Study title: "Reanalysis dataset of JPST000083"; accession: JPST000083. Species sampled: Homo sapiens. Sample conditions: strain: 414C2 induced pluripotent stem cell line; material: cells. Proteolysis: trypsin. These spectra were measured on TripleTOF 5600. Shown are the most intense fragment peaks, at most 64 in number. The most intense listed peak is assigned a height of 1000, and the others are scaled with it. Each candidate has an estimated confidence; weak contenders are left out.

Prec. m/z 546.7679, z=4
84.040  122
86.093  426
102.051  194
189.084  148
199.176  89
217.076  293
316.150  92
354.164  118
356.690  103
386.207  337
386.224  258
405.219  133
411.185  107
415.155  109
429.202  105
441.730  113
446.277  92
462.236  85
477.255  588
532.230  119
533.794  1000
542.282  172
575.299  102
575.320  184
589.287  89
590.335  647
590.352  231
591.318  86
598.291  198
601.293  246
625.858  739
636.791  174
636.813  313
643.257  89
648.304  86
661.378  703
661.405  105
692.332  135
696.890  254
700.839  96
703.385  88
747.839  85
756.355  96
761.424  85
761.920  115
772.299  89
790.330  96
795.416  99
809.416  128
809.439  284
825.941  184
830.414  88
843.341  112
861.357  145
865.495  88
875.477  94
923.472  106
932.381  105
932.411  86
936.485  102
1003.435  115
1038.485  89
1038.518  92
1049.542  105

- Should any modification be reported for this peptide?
  The answer is no.

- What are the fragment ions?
  354.164,b3-H2O
356.690,y6^2
405.219,y7^2
411.185,b4-H2O
429.202,b4
446.277,y4
462.236,y8^2
542.282,b5
575.320,y5
601.293,y10^2
636.813,y11^2
692.332,y12-NH3^2
700.839,y12^2
756.355,y13-H2O^2
809.416,y7
923.472,y8
1038.485,y9

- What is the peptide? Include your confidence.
  - EELGLIEQAYDNPHEALSR (99%)

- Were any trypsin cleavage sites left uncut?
  No, none.

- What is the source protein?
  Pre-mRNA-processing-splicing factor 8 (PRPF8, Q6P2Q9), residues 862 to 880.

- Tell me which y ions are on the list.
  y4, y5, y6, y7, y8, y9, y10, y11 and y12.

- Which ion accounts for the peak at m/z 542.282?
  m/z 542.282 corresponds to b5, i.e. the first 5 residues (EELGL), charge 1+.